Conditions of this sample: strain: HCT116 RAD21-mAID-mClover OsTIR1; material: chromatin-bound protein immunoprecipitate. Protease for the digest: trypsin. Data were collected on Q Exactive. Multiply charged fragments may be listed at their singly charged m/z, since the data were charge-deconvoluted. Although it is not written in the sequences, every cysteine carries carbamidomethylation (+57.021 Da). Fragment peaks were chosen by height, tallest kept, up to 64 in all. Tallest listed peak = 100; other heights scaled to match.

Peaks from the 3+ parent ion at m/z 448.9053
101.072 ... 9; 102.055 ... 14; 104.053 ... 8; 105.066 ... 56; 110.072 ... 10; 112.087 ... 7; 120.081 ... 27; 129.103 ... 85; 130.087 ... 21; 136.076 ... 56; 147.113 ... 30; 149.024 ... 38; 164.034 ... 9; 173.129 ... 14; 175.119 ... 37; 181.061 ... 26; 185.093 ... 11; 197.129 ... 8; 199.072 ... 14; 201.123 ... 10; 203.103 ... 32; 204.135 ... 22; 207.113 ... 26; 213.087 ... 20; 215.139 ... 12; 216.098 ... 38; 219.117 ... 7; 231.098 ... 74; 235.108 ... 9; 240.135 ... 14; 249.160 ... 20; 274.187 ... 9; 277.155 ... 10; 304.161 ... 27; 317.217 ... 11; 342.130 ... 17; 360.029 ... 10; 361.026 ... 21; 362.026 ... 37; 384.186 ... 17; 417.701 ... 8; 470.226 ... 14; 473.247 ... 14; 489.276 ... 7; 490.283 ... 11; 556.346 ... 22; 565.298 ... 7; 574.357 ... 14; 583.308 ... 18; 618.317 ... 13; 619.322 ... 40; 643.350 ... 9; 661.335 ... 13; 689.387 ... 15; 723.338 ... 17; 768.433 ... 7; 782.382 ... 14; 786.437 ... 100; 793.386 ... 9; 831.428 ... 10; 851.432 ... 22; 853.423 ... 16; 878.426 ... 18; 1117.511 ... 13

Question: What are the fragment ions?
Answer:
147.113,y1
204.135,y2
317.217,y3
574.357,y5
689.387,y6
786.437,y7
216.098,b2
129.103,y1-H2O
130.087,y1-NH3
556.346,y5-H2O
768.433,y7-H2O
199.072,b2-NH3
342.130,int. PDE
470.226,int. PDEK
583.308,int. PDEKI
101.072,immonium Q
102.055,immonium E

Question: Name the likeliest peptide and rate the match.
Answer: {"SQTELPDEKIGK": 0.99}

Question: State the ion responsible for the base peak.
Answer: What appears at m/z 786.437 is y7, namely the last 7 residues (PDEKIGK), charge 1+.